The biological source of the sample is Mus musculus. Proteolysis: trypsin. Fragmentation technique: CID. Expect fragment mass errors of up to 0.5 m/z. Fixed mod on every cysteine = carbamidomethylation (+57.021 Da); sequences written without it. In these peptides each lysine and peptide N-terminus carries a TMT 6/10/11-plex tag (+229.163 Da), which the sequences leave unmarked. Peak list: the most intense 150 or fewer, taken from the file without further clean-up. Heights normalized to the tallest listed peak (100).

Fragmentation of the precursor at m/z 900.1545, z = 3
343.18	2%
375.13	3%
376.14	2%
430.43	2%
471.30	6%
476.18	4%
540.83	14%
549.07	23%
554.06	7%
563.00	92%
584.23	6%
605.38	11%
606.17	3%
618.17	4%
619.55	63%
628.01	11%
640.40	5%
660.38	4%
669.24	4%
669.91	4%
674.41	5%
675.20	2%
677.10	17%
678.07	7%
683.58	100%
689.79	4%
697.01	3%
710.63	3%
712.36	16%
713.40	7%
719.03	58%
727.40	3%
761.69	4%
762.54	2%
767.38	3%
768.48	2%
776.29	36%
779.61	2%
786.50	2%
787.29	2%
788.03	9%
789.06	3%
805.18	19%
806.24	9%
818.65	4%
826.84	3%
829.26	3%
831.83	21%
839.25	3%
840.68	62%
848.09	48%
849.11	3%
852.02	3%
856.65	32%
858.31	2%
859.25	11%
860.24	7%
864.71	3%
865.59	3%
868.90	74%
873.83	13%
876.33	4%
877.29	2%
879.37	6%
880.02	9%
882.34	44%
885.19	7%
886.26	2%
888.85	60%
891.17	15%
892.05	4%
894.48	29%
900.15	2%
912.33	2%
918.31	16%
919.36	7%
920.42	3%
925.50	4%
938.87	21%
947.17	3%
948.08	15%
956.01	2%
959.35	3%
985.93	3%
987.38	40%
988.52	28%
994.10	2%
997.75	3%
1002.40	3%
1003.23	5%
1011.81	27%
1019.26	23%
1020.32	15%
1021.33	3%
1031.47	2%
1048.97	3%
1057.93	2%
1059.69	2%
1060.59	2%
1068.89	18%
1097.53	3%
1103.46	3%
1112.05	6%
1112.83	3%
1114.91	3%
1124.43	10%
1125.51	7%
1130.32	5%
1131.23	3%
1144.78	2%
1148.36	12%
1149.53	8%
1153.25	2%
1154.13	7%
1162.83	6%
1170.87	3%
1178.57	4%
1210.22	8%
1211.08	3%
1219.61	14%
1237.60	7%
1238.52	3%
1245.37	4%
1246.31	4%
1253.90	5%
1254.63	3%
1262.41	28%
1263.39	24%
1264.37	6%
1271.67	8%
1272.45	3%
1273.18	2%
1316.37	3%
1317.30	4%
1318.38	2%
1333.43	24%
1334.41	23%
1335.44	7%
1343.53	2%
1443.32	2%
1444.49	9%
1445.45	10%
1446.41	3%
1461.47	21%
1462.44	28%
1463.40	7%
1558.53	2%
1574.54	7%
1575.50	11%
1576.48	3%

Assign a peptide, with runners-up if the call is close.
1. LQIQFQHLQANETLQNSTLSR - 99%

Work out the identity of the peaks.
b9²⁺ at 683.58 | y5 at 563.00 | b8²⁺ at 619.55 | b12²⁺ at 840.68 | b10²⁺ at 719.03 | b13-NH3²⁺ or b13-H2O²⁺ at 882.34 | b6 at 987.38 | b11²⁺ at 776.29 | y15²⁺ at 856.65 | b6 iso1 at 988.52 | y11 at 1262.41 | b15²⁺ at 1011.81 | y12 at 1333.43 | y11 iso1 at 1263.39 | y9 at 1019.26 | y12 iso1 at 1334.41 | b12-NH3²⁺ or b12-H2O²⁺ at 831.83 | b14-NH3²⁺ or b14-H2O²⁺ at 938.87 | y13 at 1461.47 | y7 at 805.18 | b16²⁺ at 1068.89 | y6 at 677.10 | y8 at 918.31 | b4 at 712.36 | b13²⁺ at 891.17 | y9 iso1 at 1020.32 | y10 at 1148.36 | b5 at 859.25 | b7 at 1124.43 | y13-NH3 iso1 at 1445.45 | y13-NH3 at 1444.49 | y7 iso1 at 806.24 | y14²⁺ at 788.03 | y10 iso1 at 1149.53 | b4 iso1 at 713.40 | y8 iso1 at 919.36 | b7 iso1 at 1125.51 | y6 iso1 at 678.07 | b5 iso1 at 860.24 | b8 at 1237.60 | y14 at 1574.54 | b3 at 584.23 | b8 iso1 at 1238.52

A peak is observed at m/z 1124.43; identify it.
The peak at m/z 1124.43 is b7: the first 7 residues (LQIQFQH), charge 1+.

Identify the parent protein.
A-kinase anchor protein 9 (Akap9, Q70FJ1), residues 224 to 244.